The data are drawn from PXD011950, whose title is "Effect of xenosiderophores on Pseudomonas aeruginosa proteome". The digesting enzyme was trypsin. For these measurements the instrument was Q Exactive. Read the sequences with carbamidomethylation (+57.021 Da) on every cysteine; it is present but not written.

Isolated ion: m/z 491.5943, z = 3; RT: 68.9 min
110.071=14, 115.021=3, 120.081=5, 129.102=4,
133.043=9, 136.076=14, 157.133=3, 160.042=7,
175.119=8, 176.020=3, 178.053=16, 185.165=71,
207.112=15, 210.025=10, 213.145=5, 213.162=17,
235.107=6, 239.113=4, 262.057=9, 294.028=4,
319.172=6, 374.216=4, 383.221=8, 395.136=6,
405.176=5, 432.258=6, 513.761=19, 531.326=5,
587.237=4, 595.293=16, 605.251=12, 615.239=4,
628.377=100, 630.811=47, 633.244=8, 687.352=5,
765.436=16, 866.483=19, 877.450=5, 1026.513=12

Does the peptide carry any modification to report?
The answer is no.

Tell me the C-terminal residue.
Arginine, R.

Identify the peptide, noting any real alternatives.
- VIAYCTHPVLSGR, firm, 99%

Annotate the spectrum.
y1 = 175.119; y3 = 319.172; y4 = 432.258; y5 = 531.326; y6 = 628.377; y7 = 765.436; y7^2 = 383.221; y8 = 866.483; y9 = 1026.513; y9^2 = 513.761; y10^2 = 595.293; y11^2 = 630.811; y12^2 = 687.352; b2 = 213.162; y7-18^2 = 374.216; a2 = 185.165; int AY-28 = 207.112; int AY = 235.107; int TH = 239.113; int AYC = 395.136; H immonium = 110.071; C(cam) immonium = 133.043; Y immonium = 136.076

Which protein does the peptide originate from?
Ribose-phosphate pyrophosphokinase (prs, Q9HVC5), residues 243 to 255.